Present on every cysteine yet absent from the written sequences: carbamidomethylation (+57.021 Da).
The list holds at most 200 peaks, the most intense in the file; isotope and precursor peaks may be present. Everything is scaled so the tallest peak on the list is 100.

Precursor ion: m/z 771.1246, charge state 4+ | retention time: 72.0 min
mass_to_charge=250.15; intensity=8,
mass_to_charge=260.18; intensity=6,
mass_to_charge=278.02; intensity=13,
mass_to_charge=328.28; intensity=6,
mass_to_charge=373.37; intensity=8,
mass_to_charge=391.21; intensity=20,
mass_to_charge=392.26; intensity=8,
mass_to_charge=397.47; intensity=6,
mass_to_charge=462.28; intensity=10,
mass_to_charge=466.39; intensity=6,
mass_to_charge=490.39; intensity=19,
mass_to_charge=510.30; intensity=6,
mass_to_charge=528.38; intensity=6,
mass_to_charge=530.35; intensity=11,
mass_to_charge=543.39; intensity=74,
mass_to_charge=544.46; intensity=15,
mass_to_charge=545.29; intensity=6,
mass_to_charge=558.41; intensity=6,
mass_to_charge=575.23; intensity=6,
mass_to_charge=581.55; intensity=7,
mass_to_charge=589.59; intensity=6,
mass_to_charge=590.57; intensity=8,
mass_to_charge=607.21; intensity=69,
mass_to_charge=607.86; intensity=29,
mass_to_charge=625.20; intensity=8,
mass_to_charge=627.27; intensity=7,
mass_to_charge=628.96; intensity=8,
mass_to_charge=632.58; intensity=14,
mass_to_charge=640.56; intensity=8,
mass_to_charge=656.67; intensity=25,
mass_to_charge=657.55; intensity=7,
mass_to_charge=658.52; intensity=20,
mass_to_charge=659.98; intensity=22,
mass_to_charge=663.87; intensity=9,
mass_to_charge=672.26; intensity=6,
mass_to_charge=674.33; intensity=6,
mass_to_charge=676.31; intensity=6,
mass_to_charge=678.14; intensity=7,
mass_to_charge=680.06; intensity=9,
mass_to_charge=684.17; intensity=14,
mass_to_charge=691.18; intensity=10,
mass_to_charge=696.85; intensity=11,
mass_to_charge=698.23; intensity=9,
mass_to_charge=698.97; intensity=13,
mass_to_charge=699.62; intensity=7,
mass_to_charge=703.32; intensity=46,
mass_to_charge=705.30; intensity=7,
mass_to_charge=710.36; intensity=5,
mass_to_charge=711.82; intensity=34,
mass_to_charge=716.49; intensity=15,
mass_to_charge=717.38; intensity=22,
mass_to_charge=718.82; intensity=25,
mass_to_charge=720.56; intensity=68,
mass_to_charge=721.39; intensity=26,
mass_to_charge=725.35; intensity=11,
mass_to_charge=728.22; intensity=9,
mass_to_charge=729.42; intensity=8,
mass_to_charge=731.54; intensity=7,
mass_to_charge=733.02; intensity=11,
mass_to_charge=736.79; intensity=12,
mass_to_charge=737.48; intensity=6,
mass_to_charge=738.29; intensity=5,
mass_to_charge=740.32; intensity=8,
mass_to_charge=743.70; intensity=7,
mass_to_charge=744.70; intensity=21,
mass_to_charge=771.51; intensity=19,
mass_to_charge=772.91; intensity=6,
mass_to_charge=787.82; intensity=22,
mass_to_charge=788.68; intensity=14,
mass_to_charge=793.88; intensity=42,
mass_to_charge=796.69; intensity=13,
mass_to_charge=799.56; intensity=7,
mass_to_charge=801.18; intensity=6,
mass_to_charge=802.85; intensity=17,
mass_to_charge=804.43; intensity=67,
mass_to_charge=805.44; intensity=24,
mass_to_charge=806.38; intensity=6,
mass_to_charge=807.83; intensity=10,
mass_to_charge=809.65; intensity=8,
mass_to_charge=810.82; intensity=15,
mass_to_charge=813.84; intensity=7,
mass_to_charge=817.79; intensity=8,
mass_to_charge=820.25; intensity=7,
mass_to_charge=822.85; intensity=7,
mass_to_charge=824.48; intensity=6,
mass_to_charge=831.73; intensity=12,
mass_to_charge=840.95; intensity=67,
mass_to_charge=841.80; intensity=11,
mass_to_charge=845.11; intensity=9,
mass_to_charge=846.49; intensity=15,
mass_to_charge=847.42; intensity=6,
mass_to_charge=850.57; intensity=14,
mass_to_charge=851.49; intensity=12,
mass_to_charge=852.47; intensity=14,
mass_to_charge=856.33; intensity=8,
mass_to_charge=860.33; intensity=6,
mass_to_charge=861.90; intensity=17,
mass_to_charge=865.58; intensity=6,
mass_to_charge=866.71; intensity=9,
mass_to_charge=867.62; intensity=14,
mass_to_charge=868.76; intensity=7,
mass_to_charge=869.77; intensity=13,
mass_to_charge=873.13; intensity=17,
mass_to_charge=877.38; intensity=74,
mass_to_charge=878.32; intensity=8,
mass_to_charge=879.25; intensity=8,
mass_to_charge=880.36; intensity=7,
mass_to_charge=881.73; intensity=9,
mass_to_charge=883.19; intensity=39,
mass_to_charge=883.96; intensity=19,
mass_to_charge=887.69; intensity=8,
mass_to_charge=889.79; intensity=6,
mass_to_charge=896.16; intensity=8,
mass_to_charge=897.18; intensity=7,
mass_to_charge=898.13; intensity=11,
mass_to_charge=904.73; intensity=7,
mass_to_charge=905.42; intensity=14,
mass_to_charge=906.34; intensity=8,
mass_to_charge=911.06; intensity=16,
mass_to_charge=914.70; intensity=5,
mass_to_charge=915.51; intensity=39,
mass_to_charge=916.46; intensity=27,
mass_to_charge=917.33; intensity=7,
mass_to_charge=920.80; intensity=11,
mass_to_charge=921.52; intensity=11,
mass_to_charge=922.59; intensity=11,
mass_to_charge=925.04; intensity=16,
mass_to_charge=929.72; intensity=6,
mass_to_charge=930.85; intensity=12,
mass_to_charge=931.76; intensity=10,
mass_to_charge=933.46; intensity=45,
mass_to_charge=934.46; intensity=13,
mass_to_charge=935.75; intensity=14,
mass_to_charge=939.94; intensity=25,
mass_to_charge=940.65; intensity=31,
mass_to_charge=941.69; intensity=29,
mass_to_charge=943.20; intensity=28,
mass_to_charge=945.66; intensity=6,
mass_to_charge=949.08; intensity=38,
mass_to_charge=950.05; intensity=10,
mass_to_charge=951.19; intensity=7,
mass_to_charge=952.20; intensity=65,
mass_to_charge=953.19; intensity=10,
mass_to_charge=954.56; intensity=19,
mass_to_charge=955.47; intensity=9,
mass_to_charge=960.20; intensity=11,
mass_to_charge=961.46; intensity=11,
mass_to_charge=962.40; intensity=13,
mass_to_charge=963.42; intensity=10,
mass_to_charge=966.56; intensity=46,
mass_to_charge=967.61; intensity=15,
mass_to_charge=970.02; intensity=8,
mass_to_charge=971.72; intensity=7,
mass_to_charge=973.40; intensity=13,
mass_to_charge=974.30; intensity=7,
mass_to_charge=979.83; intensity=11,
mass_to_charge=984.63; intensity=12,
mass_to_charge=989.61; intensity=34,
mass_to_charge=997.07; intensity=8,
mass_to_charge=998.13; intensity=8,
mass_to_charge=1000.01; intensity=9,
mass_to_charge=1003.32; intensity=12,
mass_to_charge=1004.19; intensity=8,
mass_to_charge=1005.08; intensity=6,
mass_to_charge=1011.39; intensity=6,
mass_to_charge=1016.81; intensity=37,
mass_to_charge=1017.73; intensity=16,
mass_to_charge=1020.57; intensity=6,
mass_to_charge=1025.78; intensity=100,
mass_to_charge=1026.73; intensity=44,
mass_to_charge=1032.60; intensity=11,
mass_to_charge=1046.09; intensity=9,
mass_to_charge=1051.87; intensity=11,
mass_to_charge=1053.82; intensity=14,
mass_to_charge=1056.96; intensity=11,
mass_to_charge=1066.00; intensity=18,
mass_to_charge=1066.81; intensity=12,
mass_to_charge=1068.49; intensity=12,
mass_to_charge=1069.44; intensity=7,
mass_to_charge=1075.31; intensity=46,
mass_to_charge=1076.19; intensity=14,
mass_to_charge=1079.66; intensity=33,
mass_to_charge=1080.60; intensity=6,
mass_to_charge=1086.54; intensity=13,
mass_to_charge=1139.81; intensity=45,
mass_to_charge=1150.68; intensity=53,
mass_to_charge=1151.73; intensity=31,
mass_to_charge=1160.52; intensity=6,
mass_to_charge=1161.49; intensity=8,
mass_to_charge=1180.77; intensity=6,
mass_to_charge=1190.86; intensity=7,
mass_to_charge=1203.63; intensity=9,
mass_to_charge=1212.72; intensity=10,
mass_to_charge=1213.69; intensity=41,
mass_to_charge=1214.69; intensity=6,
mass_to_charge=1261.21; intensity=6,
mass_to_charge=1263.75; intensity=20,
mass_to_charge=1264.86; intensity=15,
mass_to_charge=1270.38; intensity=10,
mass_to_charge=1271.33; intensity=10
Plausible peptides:
- SDTLQISDLLVSESREEFVETCPGELK, high, 99%
Formula: C131H213N33O50S | Precursor mass error: -5.4 ppm | Share of listed intensity explained: 23% | Bonds covered: 14 of 26
Peaks accounted for:
- 260.18: y2
- 543.39: y5
- 544.46: y5+i
- 703.32: y6
- 804.43: y7
- 805.44: y7+i
- 840.95: y14(2+)
- 860.33: b8
- 905.42: y15(2+)
- 933.46: y8
- 934.46: y8+i
- 949.08: y16(2+)
- 952.20: b17(2+)
- 973.40: b9
- 974.30: b9+i
- 1025.78: b18(2+)
- 1032.60: y9
- 1075.31: b19(2+)
- 1086.54: b10
- 1139.81: b20(2+)
- 1212.72: y21(2+)
- 1270.38: b22(2+)

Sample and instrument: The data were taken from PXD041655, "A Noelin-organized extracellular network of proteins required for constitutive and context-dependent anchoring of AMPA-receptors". Species in the dataset: Mus musculus and Rattus norvegicus. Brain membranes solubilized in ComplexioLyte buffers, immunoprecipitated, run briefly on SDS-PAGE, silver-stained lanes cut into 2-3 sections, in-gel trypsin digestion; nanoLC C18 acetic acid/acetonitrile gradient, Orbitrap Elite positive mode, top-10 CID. Sample details: method: Orbitrap Elite, nanoLC-MS/MS, CID top-10, positive; genotype: wild type; treatment: affinity purification with anti-GluA1-4 antibody mix. The proteins were cleaved with trypsin. Precursors were fragmented using CID. The fragment scans are low resolution (about ±0.5 m/z).